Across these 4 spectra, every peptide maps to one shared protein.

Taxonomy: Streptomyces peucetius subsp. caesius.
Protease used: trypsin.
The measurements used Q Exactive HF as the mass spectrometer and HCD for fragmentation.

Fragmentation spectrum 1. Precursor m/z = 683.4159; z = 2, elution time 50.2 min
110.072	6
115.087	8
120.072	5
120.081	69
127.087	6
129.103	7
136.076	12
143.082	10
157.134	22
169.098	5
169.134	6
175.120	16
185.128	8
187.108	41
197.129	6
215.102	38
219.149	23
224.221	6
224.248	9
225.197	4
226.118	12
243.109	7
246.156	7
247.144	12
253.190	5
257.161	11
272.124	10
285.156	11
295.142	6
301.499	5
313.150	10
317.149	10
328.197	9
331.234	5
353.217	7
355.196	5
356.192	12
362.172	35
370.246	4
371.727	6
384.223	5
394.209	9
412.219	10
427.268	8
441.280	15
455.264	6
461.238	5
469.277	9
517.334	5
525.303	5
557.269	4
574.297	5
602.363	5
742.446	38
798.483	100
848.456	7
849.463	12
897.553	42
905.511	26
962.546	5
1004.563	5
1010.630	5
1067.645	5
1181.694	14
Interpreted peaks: y1 (175.120), y2 (246.156), y6 (602.363), y8 (798.483), y9 (897.553), y10 (1010.630), y11 (1067.645), y13 (1181.694), b2 (185.128), b5 (356.192), b6 (469.277), y3-NH3 (328.197), y4-NH3 (427.268), a2 (157.134), a6 (441.280), int(LGGG) (285.156), int(PVSA) (355.196)
Top hit: ALGGGIVPVSAVVAR
Estimated confidence: 0.99

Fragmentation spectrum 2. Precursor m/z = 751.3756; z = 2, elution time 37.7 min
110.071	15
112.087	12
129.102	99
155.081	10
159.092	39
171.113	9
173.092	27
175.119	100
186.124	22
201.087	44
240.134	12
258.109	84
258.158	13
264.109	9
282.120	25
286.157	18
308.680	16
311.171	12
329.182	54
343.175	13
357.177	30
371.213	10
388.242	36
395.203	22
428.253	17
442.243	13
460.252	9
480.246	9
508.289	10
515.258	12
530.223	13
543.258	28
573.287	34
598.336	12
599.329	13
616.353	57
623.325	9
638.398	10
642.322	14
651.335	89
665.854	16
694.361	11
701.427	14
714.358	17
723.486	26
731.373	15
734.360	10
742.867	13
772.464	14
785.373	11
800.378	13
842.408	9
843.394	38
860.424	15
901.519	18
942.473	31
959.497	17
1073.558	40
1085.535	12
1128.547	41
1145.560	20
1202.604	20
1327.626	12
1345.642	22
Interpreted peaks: y1 (175.119), y3 (388.242), y5 (616.353), y6 (731.373), y7 (860.424), y8 (959.497), y8^2 (480.246), y9 (1145.560), y9^2 (573.287), y11^2 (651.335), b2 (201.087), b3 (258.109), b4 (357.177), b5 (543.258), b6 (642.322), b12 (1327.626), y3-NH3 (371.213), y5-H2O (598.336), y5-NH3 (599.329), y6-NH3 (714.358), y7-H2O (842.408), y7-NH3 (843.394), y8-NH3 (942.473), y9-NH3 (1128.547), a2 (173.092), a4 (329.182), a5 (515.258), parent-NH3^2 (742.867), int(VW-CO) (258.158), int(VW) (286.157), int(GVW) (343.175), int(GVWV) (442.243), int(WVED) (530.223), R-NH3 immonium (112.087), W immonium (159.092)
Top hit: AEGVWVEDVEGRR
Estimated confidence: 0.99

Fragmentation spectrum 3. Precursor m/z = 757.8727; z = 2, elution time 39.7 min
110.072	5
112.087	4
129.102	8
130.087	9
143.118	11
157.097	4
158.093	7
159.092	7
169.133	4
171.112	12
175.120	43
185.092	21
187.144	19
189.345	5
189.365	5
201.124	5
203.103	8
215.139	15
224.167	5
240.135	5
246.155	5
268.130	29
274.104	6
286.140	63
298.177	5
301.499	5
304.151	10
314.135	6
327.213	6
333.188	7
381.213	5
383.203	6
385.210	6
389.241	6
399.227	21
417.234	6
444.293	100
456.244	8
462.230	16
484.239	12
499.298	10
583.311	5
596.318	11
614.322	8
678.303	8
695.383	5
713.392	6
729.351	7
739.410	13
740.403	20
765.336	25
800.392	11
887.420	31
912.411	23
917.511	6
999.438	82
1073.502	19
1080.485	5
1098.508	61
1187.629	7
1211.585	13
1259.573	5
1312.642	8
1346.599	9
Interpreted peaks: y1 (175.120), y2 (246.155), y3 (333.188), y4 (462.230), y6 (678.303), y7 (765.336), y8 (912.411), y9 (999.438), y10 (1098.508), y11 (1211.585), y12 (1312.642), b2 (203.103), b3 (304.151), b4 (417.234), y1-NH3 (158.093), y10-H2O (1080.485), b2-H2O (185.092), b3-H2O (286.140), b4-H2O (399.227), a4 (389.241), int(TI-CO) (187.144), int(TI) (215.139), R-NH3 immonium (112.087)
Top hit: TTTIVSFSTDESAR
Estimated confidence: 0.99
Further peaks fit a co-eluting peptide: VASGEWSADDNPLR, charge 2, m/z 758.86; its peaks: b2 (171.112), y4 (499.298), y5 (614.322), y6 (729.351), y7 (800.392), y8 (887.420), y9 (1073.502), y12 (1346.599)

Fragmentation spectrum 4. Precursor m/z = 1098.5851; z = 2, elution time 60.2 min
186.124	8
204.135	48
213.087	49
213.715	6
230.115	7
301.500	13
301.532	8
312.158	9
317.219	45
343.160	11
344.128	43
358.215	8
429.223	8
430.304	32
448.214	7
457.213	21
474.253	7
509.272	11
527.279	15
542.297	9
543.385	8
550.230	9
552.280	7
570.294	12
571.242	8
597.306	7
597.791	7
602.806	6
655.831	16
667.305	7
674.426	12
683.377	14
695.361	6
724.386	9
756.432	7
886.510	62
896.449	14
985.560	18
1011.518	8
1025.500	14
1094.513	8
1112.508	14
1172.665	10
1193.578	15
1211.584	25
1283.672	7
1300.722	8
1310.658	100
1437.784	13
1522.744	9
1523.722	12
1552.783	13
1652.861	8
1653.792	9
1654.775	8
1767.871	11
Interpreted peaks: y2 (204.135), y3 (317.219), y4 (430.304), y5 (543.385), y6 (674.426), y8 (886.510), y9 (985.560), y12 (1300.722), y13 (1437.784), y14 (1552.783), b5 (474.253), b9 (896.449), b10 (1025.500), b11 (1112.508), b12 (1211.584), b13 (1310.658), b13^2 (655.831), b15 (1522.744), b16 (1653.792), y2-H2O (186.124), y12-NH3 (1283.672), b4-H2O (343.160), b6-H2O (527.279), b11-H2O (1094.513), b12-H2O (1193.578), b14-H2O^2 (695.361), int(PD) (213.087), int(VPD) (312.158), int(PDM) (344.128), int(MLL) (358.215), int(PDML) (457.213), int(PDMLL) (570.294), int(PDMLLL) (683.377)
Top hit: TGTTLAVDHESVVPDMLLLGK
Estimated confidence: 0.99

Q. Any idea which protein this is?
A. ornithine aminotransferase (rocD, A0ABY6IER2).

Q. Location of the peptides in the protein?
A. AEGVWVEDVEGRR (37-49), TTTIVSFSTDESAR (153-166), TGTTLAVDHESVVPDMLLLGK (243-263), ALGGGIVPVSAVVAR (264-278).

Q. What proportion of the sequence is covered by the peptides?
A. covered=63; length=407 residues; coverage=15%